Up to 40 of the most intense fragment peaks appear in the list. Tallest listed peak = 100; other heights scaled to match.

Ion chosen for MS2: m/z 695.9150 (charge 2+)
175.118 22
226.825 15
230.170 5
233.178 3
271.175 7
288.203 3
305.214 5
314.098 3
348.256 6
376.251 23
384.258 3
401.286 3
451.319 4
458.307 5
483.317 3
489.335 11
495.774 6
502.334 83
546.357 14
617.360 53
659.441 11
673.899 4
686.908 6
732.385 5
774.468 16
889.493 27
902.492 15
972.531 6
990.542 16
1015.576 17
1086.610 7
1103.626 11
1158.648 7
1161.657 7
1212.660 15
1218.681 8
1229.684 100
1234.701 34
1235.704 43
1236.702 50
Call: [TMTpro]-ALGIDDTLIR
Posterior probability: 0.99
Close rivals: -
Calculated mass: 1389.8152 Da
Mass error: +0.2 ppm
Protein match: Cystathionine gamma-lyase (metB, Q6MGX4)
Residues: 356-365
Observed mass: 1389.815 Da
Stretches of unproven order: none
Assignments: y4 = 502.334, y5 = 617.360, b6 = 889.493, b1 = 376.251, y1 = 175.118, y9 = 1015.576, b7 = 990.542, b5 = 774.468, y8 = 902.492, b3 = 546.357, b4 = 659.441, b2 = 489.335, b8 = 1103.626, y2-NH3 = 271.175, precursor-H2O 2+ = 686.908, b7-H2O = 972.531, a1 = 348.256, cleaved tag = 305.214, y6 = 732.385, y2 = 288.203, y3 = 401.286, y3-NH3 = 384.258

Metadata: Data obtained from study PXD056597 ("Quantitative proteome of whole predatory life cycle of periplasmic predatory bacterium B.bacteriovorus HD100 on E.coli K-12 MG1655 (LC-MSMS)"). The sample was obtained from Bdellovibrio bacteriovorus HD100. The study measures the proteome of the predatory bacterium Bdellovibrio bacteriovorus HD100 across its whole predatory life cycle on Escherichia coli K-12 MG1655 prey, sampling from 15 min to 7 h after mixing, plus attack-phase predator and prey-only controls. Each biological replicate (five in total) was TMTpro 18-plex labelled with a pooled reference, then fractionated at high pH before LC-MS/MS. Digestion enzyme: trypsin. Source instrument: Orbitrap Fusion Lumos.